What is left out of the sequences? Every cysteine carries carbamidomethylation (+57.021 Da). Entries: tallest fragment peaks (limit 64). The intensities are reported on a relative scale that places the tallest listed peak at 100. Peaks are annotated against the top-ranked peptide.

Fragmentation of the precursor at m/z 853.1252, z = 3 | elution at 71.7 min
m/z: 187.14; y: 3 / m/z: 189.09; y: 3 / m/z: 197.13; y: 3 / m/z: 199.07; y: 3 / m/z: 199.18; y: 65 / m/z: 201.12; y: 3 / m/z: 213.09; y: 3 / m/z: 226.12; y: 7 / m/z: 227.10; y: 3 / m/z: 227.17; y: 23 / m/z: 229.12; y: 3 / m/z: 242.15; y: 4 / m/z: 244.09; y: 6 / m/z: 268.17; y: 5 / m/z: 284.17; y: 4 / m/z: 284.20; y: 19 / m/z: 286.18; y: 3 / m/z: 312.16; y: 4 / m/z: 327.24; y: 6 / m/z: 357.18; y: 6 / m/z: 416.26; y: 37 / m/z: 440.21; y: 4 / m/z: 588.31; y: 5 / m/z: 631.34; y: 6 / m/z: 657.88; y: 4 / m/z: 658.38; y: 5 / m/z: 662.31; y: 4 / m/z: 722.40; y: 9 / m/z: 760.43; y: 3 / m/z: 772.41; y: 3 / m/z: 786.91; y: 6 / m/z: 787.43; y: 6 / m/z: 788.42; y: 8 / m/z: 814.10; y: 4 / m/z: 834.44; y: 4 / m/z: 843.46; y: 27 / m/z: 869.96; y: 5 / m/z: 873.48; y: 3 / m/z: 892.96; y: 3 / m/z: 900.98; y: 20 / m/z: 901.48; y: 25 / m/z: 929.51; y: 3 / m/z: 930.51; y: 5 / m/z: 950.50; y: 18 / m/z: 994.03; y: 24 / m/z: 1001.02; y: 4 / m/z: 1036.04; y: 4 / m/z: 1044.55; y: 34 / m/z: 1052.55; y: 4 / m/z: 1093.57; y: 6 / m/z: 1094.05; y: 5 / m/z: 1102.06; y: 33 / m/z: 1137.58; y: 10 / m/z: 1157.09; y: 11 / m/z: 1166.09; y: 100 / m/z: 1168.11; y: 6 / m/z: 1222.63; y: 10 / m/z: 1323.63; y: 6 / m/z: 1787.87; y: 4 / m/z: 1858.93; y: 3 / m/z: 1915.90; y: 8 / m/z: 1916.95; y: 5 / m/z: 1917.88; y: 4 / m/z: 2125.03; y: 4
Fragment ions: y23++ 1166.09; a2 199.18; y4 416.26; y20++ 1044.55; y21++ 1102.06; y16++ 843.46; y17++ isotope 901.48; y19++ 994.03; b2 227.17; y17++ 900.98; b3 284.20; y18++ 950.50; y23-H2O++ 1157.09; y22++ 1137.58; y24++ 1222.63; y14++ 722.40; y8 788.42; GAD internal 244.09; LGAD internal 357.18; y15++ 786.91; y6 588.31; y13++ isotope 658.38; y13++ 657.88; LGA internal 242.15; y20-NH3++ 1036.04; LS internal 201.12; DL internal 229.12; TS internal 189.09
Suggested sequence: ILGADTSVDLEETGRVLSIGDGIAR
Estimated probability: 0.99
Chemical formula: C108H185N31O40; Share of listed intensity explained: 77%; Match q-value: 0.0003; Species: Mus musculus; Residues whose order the peaks leave open: T13-L17, S18-I19, G20-D21, G22-R25

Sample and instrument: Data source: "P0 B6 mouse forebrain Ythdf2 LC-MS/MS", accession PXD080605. Source organism: Mus musculus. The study identifies proteins that interact with the m6A reader Ythdf2 in newborn (P0) mouse forebrain, and asks how m6A loss changes these interactions. Forebrain lysates from Mettl14 Nestin-Cre conditional knockout and wild-type mice were immunoprecipitated with an anti-Ythdf2 antibody or with control IgG, and the bound proteins were analysed by LC-MS/MS. Conditions of this sample: strain: C57BL/6; material: forebrain; time: postnatal day 0; genotype: wild type; treatment: Ythdf2 antibody pull-down; extract: co-immunoprecipitation, in-gel digest. Proteins were proteolysed with trypsin. Acquisition: HCD on Q Exactive Plus.